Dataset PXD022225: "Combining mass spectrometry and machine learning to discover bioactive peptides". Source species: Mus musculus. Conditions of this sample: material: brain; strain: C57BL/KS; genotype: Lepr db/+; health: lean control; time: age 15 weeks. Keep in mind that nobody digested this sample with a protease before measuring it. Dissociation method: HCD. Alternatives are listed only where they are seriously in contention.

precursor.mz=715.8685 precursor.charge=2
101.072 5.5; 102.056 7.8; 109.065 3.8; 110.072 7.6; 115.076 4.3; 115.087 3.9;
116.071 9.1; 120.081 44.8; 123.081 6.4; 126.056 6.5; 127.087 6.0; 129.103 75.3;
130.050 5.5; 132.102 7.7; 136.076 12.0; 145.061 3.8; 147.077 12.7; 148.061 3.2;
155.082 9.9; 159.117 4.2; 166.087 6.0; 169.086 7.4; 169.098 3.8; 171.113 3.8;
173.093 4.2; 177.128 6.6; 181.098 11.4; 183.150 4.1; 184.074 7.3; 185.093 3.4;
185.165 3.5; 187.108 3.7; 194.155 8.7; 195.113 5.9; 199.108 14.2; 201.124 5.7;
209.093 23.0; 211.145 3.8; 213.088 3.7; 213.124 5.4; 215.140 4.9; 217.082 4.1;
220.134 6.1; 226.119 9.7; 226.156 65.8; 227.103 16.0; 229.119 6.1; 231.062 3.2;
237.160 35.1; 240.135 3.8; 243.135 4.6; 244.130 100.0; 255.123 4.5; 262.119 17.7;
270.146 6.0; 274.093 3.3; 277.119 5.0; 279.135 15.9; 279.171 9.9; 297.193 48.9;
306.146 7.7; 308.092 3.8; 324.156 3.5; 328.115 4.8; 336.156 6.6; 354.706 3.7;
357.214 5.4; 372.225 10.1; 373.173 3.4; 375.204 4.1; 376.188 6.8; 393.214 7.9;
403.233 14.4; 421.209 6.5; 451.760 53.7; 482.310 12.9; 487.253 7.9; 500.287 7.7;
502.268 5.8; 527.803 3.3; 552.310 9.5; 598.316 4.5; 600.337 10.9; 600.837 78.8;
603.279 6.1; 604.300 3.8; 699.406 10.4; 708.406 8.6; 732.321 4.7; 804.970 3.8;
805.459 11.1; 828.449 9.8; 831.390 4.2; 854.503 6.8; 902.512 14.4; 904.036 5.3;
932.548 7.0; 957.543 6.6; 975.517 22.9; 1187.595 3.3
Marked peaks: 147.077 y1, 244.130 y2, 372.225 y3, 487.253 y4, 600.337 y5, 699.406 y6, 828.449 y7, 975.517 y8, 552.310 y9(2+), 600.837 y10(2+), 231.062 b2, 328.115 b3, 603.279 b5, 732.321 b6, 831.390 b7, 1187.595 b10, 130.050 y1-NH3, 226.119 y2-H2O, 227.103 y2-NH3, 357.214 int(IDK), 376.188 int(FEV), 502.268 int(PKFE), 101.072 imm Q, 102.056 imm E, 120.081 imm F
Interpretation: DDPKFEVIDKPQ (prob. 99%)
Mass error: +9.5 ppm | Share of listed intensity explained: 35% | From protein: ATP synthase peripheral stalk subunit F6, mitochondrial (Atp5pf, P97450) | Residues: 96-107 | Measured neutral mass: 1429.722 Da